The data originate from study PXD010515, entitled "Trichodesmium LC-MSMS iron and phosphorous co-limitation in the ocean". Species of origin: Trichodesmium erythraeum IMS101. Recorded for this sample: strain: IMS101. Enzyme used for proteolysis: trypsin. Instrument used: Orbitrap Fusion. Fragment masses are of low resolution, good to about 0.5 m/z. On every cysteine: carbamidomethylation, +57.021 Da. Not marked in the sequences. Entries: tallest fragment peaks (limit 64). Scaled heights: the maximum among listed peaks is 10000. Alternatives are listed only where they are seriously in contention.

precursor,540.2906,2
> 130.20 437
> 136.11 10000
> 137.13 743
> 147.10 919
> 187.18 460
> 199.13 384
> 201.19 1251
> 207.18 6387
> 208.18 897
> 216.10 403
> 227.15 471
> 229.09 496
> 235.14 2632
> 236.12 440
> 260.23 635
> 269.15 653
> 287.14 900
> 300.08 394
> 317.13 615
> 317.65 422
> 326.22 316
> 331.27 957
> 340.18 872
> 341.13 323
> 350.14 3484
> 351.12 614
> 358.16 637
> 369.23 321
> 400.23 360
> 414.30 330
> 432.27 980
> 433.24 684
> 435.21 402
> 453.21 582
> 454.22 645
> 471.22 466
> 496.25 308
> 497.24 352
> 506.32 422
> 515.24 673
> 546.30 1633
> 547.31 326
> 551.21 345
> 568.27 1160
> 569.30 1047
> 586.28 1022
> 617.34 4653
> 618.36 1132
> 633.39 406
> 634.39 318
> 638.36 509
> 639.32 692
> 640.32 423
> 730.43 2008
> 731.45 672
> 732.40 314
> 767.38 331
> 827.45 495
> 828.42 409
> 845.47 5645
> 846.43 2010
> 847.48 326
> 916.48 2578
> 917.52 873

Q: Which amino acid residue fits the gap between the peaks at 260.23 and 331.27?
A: The gap comes to 71.04. The residue that fits is alanine (A), residue mass 71.04.

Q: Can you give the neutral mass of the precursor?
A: 1078.567 Da, where the mass equals 2 times (m/z − 1.00728).

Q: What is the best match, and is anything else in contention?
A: YADIANTAIK
Confidence: 99%

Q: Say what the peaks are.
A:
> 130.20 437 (?)
> 136.11 10000 (?)
> 137.13 743 (?)
> 147.10 919 (y1)
> 187.18 460 (?)
> 199.13 384 (?)
> 201.19 1251 (?)
> 207.18 6387 (a2)
> 208.18 897 (?)
> 216.10 403 (?)
> 227.15 471 (?)
> 229.09 496 (?)
> 235.14 2632 (b2)
> 236.12 440 (?)
> 260.23 635 (y2)
> 269.15 653 (?)
> 287.14 900 (?)
> 300.08 394 (?)
> 317.13 615 (?)
> 317.65 422 (?)
> 326.22 316 (?)
> 331.27 957 (y3)
> 340.18 872 (?)
> 341.13 323 (?)
> 350.14 3484 (b3)
> 351.12 614 (b3 iso1)
> 358.16 637 (?)
> 369.23 321 (?)
> 400.23 360 (?)
> 414.30 330 (?)
> 432.27 980 (y4)
> 433.24 684 (?)
> 435.21 402 (a4)
> 453.21 582 (?)
> 454.22 645 (?)
> 471.22 466 (?)
> 496.25 308 (?)
> 497.24 352 (?)
> 506.32 422 (?)
> 515.24 673 (?)
> 546.30 1633 (y5)
> 547.31 326 (y5 iso1)
> 551.21 345 (?)
> 568.27 1160 (?)
> 569.30 1047 (?)
> 586.28 1022 (?)
> 617.34 4653 (y6)
> 618.36 1132 (y6 iso1)
> 633.39 406 (?)
> 634.39 318 (?)
> 638.36 509 (?)
> 639.32 692 (?)
> 640.32 423 (?)
> 730.43 2008 (y7)
> 731.45 672 (?)
> 732.40 314 (?)
> 767.38 331 (?)
> 827.45 495 (y8-H2O)
> 828.42 409 (?)
> 845.47 5645 (y8)
> 846.43 2010 (y8 iso1)
> 847.48 326 (?)
> 916.48 2578 (y9)
> 917.52 873 (y9 iso1)

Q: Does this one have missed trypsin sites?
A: No, none.

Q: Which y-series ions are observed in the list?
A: y1, y2, y3, y4, y5, y6, y7, y8 and y9.

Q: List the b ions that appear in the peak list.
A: b2 and b3.